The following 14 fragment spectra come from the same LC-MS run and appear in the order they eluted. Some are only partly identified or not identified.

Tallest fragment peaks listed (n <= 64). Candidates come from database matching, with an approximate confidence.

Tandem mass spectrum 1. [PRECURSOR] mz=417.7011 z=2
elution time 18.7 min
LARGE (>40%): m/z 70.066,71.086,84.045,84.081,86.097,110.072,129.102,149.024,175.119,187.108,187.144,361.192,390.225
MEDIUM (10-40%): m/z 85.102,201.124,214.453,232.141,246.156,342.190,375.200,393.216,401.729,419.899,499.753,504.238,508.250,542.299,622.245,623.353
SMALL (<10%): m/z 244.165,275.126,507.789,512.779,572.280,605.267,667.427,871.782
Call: no confident match
Precursor neutral mass: 833.388 Da

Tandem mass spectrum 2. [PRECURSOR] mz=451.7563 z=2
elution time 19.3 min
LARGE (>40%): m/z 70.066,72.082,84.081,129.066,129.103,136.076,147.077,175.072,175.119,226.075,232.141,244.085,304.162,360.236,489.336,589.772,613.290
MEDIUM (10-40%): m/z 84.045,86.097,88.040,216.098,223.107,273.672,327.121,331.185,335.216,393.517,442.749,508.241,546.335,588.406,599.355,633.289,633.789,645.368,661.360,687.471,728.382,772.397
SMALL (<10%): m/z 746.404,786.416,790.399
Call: QSQK(me)LER
Confidence: 25%
Precursor neutral mass: 901.498 Da
Fragment assignments: 175.119 = y1, 304.162 = y2, 86.097 = immonium L/I, 599.355 = b5, 216.098 = b2, 84.045 = immonium E-H2O, 442.749 = precursor-H2O++

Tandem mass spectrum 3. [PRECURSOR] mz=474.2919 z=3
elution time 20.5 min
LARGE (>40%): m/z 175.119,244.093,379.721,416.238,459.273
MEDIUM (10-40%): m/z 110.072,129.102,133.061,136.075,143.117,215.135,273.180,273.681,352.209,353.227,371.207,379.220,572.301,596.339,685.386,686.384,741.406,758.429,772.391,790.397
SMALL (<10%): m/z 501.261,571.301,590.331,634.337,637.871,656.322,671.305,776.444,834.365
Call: none found
Precursor neutral mass: 1419.854 Da

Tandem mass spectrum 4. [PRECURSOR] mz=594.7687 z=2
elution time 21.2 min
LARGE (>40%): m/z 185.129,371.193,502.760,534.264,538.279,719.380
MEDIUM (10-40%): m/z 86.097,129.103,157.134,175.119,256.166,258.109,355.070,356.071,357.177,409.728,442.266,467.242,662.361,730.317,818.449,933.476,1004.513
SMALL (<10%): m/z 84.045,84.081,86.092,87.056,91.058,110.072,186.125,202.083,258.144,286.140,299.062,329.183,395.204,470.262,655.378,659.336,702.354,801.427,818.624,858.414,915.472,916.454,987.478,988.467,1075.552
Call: NSEKYGDGYR
Confidence: 70%
Precursor neutral mass: 1187.523 Da
Fragment assignments: 175.119 = y1, 730.317 = y6, 395.204 = y3, 84.081 = immonium K-NH3, 202.083 = b2, 858.414 = y7, 84.045 = immonium E-H2O, 87.056 = a1

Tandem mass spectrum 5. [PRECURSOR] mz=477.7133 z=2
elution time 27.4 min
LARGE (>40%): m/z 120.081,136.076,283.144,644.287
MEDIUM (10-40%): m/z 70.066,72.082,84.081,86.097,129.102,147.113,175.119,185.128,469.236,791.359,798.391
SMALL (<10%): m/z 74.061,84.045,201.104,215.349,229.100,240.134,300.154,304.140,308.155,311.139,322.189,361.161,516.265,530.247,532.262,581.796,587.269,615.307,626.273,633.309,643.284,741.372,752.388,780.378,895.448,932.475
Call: unassigned
Precursor neutral mass: 953.412 Da
Part of the spectrum fits: RGGFNTFR/2 at m/z 477.75, with 175.119 = y1, 322.189 = y2, 532.262 = b5, 633.309 = b6, 741.372 = y6, 780.378 = b7, 798.391 = y7

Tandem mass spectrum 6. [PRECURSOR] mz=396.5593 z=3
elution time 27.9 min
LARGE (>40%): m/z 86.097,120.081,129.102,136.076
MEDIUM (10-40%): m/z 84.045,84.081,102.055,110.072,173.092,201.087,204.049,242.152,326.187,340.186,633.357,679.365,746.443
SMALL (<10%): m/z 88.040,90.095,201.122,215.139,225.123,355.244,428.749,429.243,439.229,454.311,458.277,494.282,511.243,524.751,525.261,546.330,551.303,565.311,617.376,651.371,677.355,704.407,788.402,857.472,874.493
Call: AELQLSAEKAK
Confidence: 90%
Elemental formula: C51H90N14O18
Precursor neutral mass: 1186.656 Da
Fragment assignments: 86.097 = immonium L/I, 129.102 = y1-H2O, 84.081 = immonium K-NH3, 102.055 = immonium E, 173.092 = a2, 84.045 = immonium E-H2O, 201.087 = b2, 633.357 = y6, 746.443 = y7, 429.243 = y8-NH3++, 201.122 = y2-NH3, 428.749 = y8-H2O++, 546.330 = y5, 857.472 = y8-NH3, 874.493 = y8

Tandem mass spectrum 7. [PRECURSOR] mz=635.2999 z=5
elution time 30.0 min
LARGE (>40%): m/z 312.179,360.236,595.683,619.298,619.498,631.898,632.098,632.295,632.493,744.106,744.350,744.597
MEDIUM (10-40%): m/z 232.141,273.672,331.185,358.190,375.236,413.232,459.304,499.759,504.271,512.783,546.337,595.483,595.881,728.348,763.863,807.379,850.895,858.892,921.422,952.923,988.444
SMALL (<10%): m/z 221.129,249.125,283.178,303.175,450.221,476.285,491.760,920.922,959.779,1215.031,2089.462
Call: not identified
Precursor neutral mass: 3171.463 Da

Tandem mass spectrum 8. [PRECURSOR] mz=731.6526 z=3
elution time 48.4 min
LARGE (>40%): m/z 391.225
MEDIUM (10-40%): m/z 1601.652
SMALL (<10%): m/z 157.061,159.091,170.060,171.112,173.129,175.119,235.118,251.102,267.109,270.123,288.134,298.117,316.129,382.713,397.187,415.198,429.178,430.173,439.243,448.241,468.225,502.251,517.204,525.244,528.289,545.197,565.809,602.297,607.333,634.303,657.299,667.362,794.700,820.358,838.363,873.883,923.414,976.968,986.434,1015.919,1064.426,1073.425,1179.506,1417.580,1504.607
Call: not identified
Precursor neutral mass: 2191.936 Da

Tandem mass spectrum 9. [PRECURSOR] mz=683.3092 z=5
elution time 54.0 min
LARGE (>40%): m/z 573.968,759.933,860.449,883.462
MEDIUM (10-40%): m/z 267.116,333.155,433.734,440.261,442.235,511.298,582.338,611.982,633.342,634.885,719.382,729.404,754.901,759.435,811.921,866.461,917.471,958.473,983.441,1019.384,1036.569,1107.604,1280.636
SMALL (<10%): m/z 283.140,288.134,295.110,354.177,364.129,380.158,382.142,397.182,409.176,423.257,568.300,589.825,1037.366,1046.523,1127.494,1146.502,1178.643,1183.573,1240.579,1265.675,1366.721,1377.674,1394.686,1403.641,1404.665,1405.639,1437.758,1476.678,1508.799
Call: unknown
Precursor neutral mass: 3411.510 Da

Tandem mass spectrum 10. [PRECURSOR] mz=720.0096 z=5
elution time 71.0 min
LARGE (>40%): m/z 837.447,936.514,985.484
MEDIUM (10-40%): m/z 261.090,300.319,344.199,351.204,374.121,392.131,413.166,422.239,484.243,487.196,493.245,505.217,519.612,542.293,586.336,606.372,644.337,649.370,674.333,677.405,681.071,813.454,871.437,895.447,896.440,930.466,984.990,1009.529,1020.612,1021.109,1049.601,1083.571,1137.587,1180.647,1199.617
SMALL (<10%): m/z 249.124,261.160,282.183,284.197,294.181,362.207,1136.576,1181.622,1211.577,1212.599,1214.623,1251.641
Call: APLLGRKPFPLVKPLPGEEPLFTIPHTQEAFR
Confidence: 60%
Precursor neutral mass: 3595.012 Da
Fragment assignments: 985.484 = y8, 493.245 = y8++, 1021.109 = b19++ M+1, 984.990 = y17++, 1020.612 = b19++, 413.166 = int(PGEE), 519.612 = y13+++, 344.199 = int(LFT-H2O), 1199.617 = y10, 484.243 = y8-H2O++, 362.207 = int(LFT), 282.183 = b3, 284.197 = int(LLG)
Probable second peptide in the scan: EMMLVTSGAVAFGK/2 at m/z 720.87, with 261.090 = b2, 351.204 = y3, 392.131 = b3, 422.239 = y4, 505.217 = b4, 649.370 = y7, 837.447 = y9, 936.514 = y10, 1049.601 = y11

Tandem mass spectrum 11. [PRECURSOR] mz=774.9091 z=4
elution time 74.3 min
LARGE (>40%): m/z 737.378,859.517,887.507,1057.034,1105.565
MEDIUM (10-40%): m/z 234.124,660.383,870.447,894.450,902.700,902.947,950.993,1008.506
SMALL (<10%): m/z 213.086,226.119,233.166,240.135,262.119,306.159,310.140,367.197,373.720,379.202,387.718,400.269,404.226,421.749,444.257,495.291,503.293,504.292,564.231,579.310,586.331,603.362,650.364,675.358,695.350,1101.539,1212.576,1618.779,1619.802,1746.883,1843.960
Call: no peptide assigned
Precursor neutral mass: 3095.607 Da

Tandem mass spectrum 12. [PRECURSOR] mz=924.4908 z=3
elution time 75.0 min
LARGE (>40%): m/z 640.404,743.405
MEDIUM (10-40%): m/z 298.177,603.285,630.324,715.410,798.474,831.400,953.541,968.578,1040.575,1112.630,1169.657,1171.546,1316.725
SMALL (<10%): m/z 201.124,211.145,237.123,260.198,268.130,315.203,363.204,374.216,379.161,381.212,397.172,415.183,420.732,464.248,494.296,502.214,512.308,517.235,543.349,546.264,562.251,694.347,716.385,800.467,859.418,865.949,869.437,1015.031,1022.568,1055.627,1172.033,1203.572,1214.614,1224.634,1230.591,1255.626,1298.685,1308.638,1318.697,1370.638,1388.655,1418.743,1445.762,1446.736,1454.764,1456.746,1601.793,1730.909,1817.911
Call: no peptide assigned
Precursor neutral mass: 2770.451 Da
Part of the spectrum fits: ADLM(ox)DRLQAALDNEAGGRPAMEPGNGSLDLGGDAAGR/4 at m/z 925.19, with 374.216 = y4, 546.264 = y6, 603.285 = y7, 831.400 = b7, 1214.614 = b11

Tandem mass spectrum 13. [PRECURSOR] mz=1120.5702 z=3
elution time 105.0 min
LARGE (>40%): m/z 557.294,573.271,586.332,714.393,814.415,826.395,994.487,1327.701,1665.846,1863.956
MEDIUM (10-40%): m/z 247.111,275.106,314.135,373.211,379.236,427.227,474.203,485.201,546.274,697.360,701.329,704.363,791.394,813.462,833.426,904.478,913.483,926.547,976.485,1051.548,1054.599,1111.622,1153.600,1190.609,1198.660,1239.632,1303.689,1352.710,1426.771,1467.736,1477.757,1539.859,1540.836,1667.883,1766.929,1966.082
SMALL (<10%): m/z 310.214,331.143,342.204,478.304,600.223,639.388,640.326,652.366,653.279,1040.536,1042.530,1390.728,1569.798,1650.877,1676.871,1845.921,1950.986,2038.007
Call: no reliable match
Precursor neutral mass: 3358.689 Da

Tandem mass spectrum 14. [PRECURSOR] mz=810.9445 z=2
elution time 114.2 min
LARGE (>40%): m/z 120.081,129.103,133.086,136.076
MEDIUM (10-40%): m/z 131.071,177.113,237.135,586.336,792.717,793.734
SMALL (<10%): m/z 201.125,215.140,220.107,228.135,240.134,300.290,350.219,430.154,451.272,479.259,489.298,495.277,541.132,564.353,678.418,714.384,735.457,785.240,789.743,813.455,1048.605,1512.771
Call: no peptide assigned
Precursor neutral mass: 1619.874 Da

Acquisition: The specimen is from Mus musculus. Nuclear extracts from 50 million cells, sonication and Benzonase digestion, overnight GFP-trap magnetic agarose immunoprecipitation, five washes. Protein digestion was performed with trypsin. MS instrument: Q Exactive HF-X | fragmentation: HCD.